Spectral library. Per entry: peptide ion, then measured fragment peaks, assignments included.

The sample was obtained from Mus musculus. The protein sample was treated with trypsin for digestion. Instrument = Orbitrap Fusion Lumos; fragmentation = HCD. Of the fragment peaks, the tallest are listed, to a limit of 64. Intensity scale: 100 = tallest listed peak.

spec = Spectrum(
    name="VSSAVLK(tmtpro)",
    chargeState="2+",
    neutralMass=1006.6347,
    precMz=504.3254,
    ions={
    908.5748: (3, "y6"),
    851.4866: 3,
    821.5421: (7, "y5"),
    734.5106: (7, "y4"),
    663.4736: (28, "y3"),
    564.4047: (100, "y2"),
    476.3174: 3,
    461.3060: 2,
    458.2618: 2,
    451.3205: (71, "y1"),
    444.2462: (3, "b5"),
    440.2513: 2,
    433.2748: 14,
    426.2354: (2, "b5-18"),
    416.2515: (4, "a5"),
    416.0374: 5,
    405.2778: 3,
    402.2688: (1, "y5-18^2+"),
    388.2887: 5,
    381.2139: 2,
    360.0289: 4,
    359.0291: 2,
    345.9770: 6,
    345.1772: (22, "b4"),
    344.9763: 5,
    327.1667: (22, "b4-18"),
    323.2260: 2,
    317.1824: (10, "a4"),
    309.1566: 4,
    305.2146: (6, "intact tag"),
    300.1554: 2,
    300.0624: 19,
    299.1715: 4,
    299.0621: 17,
    282.7054: 3,
    274.1402: (4, "b3"),
    258.1452: (8, "SAV internal"),
    256.1295: (20, "b3-18"),
    246.1089: (10, "SSA internal"),
    241.1550: 2,
    240.1345: (4, "SAV-18 internal"),
    239.0955: 3,
    238.1189: 8,
    230.1706: 7,
    228.0980: (13, "SSA-18 internal"),
    213.1601: (3, "VL internal"),
    213.1236: 4,
    212.1394: 2,
    210.0254: 8,
    187.1078: (9, "b2"),
    185.1649: (3, "VL-28 internal"),
    178.2636: 4,
    175.1190: 2,
    171.1130: (3, "AV internal"),
    169.0972: (4, "b2-18"),
    168.0543: 3,
    167.0555: 11,
    159.1129: (6, "a2"),
    159.0765: (5, "SA internal"),
    157.1337: 2,
    157.0609: 2,
    149.0449: 3,
    143.1179: (3, "AV-28 internal"),
    141.0661: (3, "SA-18 internal")
}
)
Confidence: 99%

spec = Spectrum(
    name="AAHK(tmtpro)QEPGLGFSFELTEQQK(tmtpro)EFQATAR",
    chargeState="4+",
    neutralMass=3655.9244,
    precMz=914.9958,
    ions={
    1345.2048: 80,
    1344.6970: (16, "y21^2+"),
    1336.1932: (9, "y21-17^2+"),
    1296.6758: 13,
    1268.1573: 9,
    1211.6228: 32,
    1211.1178: (9, "y18^2+"),
    1182.6121: (9, "y17^2+"),
    1167.6127: 10,
    1109.5792: (24, "y16^2+ iso1"),
    1109.0775: (14, "y16^2+"),
    1065.5614: (10, "y15^2+"),
    969.5406: (19, "b6"),
    928.0092: (19, "y13^2+ iso1"),
    927.5043: (12, "y13^2+"),
    902.9786: 9,
    871.4620: 12,
    840.5042: (12, "b5"),
    835.3976: 8,
    822.4117: (17, "y7"),
    756.4225: (12, "y10^2+ iso1"),
    755.9156: (10, "y10^2+"),
    720.9007: (10, "b11^2+"),
    712.4447: (13, "b4"),
    693.3696: (21, "y6"),
    690.4095: (17, "K(tmtpro)QE internal"),
    647.3676: (16, "b10^2+"),
    619.3545: (11, "b9^2+ iso1"),
    618.8564: (8, "b9^2+"),
    561.3685: (16, "K(tmtpro)Q internal"),
    485.2756: (100, "b6^2+"),
    476.7643: (10, "b6-17^2+"),
    471.2778: 31,
    461.3036: 8,
    451.3205: 10,
    444.2614: 12,
    420.7542: (62, "b5^2+"),
    418.2404: (17, "y4"),
    414.2390: 29,
    406.7565: 14,
    399.7373: 9,
    399.2347: 8,
    388.2878: 72,
    365.2383: 16,
    356.7250: (49, "b4^2+"),
    349.7177: 15,
    347.2045: (12, "y3"),
    342.7267: 8,
    340.7127: 12,
    325.1876: (8, "PGLG internal"),
    321.2070: 8,
    305.2146: (43, "intact tag"),
    285.6879: 21,
    280.1405: (61, "b3"),
    271.6910: 9,
    262.1297: (22, "b3-18"),
    230.1698: 20,
    209.1033: (12, "AH internal"),
    178.2642: 44,
    178.2543: 14,
    175.1190: (18, "y1"),
    155.0816: (9, "PG internal"),
    120.0807: (12, "imm. F"),
    110.0713: (57, "imm. H")
}
)
Confidence: 90%

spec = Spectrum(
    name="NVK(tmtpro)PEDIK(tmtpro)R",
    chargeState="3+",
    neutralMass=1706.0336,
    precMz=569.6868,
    ions={
    1422.7936: 7,
    1420.7797: 5,
    1398.8135: 7,
    1396.8104: 14,
    1394.7985: 26,
    1392.7910: 21,
    1390.7942: 6,
    1386.7692: 9,
    1379.7876: 4,
    1377.7781: 6,
    1376.7852: 5,
    1375.7689: 5,
    1374.7606: 3,
    1321.7579: 4,
    1061.6295: (38, "y6"),
    1044.6044: (8, "y6-17"),
    1001.6037: 4,
    987.5436: (12, "b6"),
    905.5104: 6,
    904.5000: 4,
    887.5118: (3, "PEDIK(tmtpro) internal"),
    872.5233: (4, "b5"),
    835.5349: (3, "y4"),
    789.4617: 6,
    775.9645: 100,
    775.4628: 81,
    773.9579: 36,
    766.9514: 23,
    766.4534: 7,
    765.4429: 6,
    747.4745: (5, "y7^2+"),
    739.4446: 13,
    738.9468: 4,
    732.4129: 9,
    731.4121: 7,
    723.4343: 4,
    720.5073: (8, "y3"),
    669.4086: 9,
    668.9081: 5,
    646.4223: (26, "b3"),
    590.3965: (4, "y2-17"),
    565.3903: 5,
    564.0112: (17, "precursor-17^3+"),
    563.3801: 5,
    560.3730: 9,
    531.3183: (13, "y6^2+"),
    461.3062: 4,
    418.2704: (12, "y4^2+"),
    388.2881: 17,
    360.7568: (30, "y3^2+"),
    355.1251: 10,
    342.1302: (3, "PED internal"),
    305.2151: (14, "intact tag"),
    244.0939: 5,
    230.1709: 14,
    227.0664: 4,
    214.1193: (4, "b2"),
    210.0255: 7,
    186.1239: (17, "a2"),
    183.1132: 4,
    181.0607: 3,
    178.2580: 7,
    175.1192: (18, "y1"),
    101.0712: 5
}
)
Confidence: 98%